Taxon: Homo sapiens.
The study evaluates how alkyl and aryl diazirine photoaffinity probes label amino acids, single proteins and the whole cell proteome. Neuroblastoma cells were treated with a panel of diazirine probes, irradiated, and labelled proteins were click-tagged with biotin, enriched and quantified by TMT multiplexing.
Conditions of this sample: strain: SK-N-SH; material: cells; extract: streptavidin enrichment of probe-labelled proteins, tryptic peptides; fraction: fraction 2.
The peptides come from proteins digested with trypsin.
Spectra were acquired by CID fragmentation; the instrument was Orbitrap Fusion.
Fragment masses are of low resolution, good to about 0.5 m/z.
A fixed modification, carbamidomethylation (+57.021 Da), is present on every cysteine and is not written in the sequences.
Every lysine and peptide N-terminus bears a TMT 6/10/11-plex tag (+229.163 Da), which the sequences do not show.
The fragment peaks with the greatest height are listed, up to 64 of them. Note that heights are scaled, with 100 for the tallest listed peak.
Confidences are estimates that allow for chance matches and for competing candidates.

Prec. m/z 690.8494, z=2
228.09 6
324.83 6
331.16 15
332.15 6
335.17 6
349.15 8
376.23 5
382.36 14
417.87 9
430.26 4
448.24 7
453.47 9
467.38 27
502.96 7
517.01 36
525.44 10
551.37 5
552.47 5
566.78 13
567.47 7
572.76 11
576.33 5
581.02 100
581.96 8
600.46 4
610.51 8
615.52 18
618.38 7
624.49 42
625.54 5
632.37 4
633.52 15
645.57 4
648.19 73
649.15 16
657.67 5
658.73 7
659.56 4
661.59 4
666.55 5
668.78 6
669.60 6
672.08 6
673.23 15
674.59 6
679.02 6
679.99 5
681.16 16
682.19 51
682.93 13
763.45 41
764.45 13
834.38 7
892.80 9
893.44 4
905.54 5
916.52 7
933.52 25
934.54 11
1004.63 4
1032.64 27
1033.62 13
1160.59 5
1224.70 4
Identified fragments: y3 +QSD 349.15 | y4 +V 448.24 | y6 +AV 618.38 | b3 +RFD 648.19 | b4 +D 763.45 | b5 +A 834.38 | b5^2+ 417.87 | b6 +V 933.52 | b6^2+ 467.38 | b7 +V 1032.64 | b7^2+ 517.01 | b8 +Q 1160.59 | b8^2+ 581.02 | b9^2+ +S 624.49 | y3-H2O 331.16 | y4-H2O 430.26 | y6-H2O 600.46 | b6-NH3 916.52 | a6 905.54 | a7 1004.63 | prec-H2O^2+ 682.19 | b3 isotope 649.15 | b4 isotope 764.45 | b6 isotope 934.54 | b7 isotope 1033.62
Best hit: RFDDAVVQSD
Confidence in the match: 99%
Modified residues: only the fixed ones | Chemical formula: C56[13C]4H94N15[15N]O21 | Theoretical neutral mass: 1379.6884 Da | Precursor mass error: -3.0 ppm | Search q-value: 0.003 | Protein: Heat shock cognate 71 kDa protein (HSPA8, P11142) | Position in protein: 77-86 | Species: Homo sapiens | Precursor neutral mass: 1379.684 Da